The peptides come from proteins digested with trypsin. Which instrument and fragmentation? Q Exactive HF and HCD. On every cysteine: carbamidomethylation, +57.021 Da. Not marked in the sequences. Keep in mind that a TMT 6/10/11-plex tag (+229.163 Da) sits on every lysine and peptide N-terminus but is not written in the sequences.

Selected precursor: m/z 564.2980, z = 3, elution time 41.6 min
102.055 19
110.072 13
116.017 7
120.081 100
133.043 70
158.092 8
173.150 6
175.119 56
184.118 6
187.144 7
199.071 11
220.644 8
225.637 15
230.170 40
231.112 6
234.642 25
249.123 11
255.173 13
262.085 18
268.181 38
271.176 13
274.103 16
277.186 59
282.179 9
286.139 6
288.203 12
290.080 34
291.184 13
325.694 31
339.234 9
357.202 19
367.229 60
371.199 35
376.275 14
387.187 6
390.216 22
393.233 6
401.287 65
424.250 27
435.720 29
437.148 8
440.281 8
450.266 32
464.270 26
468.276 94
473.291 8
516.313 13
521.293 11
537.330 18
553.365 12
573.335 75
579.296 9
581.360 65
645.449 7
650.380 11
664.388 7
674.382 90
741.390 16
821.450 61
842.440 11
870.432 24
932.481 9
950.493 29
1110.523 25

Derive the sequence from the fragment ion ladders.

Precursor at m/z 564.2980 and 3+, hence neutral mass 1689.872 Da.

y ladder, read from the C-terminal end, beginning with water plus a proton (19.018):
y1 175.119: +156.101 = R
y2 288.203: +113.084 = L/I
y3 401.287: +113.084 = L/I
y4 516.313: +115.026 = D
y5 573.335: +57.022 = G
y6 674.382: +101.047 = T
y7 821.450: +147.068 = F
y8 950.493: +129.043 = E
y9 1110.523: +160.030 = C(+57.02)
MH+ exceeds the last y ion by 580.36, corresponding to a gap that this step does not resolve

The b ions, taken from the N-terminus, build up from a proton (1.007):
b1 367.229: +366.222 = H with the terminal +229.16
b2 468.276: +101.047 = T
b3 581.360: +113.084 = L/I
b4 741.390: +160.030 = C(+57.02)
b5 870.432: +129.042 = E

The matching peptide is HTICEFTGDILR; 1689.871 Da is its calculated mass. Caveat: nothing in these steps tells L from I.

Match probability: 0.99
Peak annotations:
ion	m/z
y(1)+	175.119
y(2)+	288.203
y(3)+	401.287
y(4)+	516.313
y(5)+	573.335
y(6)+	674.382
y(7)+	821.450
y(8)+	950.493
y(9)+	1110.523
b(1)+	367.229
b(1)++	184.118
b(2)+	468.276
b(2)++	234.642
b(3)+	581.360
b(3)++	291.184
b(4)+	741.390
b(4)++	371.199
b(5)+	870.432
b(5)++	435.720
y(1)-NH3+	158.092
y(2)-NH3+	271.176
y(8)-H2O+	932.481
b(2)-H2O+	450.266
b(2)-H2O++	225.637
b(3)-H2O++	282.179
a(1)+	339.234
a(2)+	440.281
a(3)+	553.365
a(5)+	842.440
FT-H2O internal	231.112
FT internal	249.123
CE-CO internal	262.085
TGD internal	274.103
GDI internal	286.139
CE internal	290.080
TGDI internal	387.187
CEF internal	437.148
immonium E	102.055
immonium H	110.072
immonium F	120.081
immonium C(cam)	133.043
cleaved tag	230.170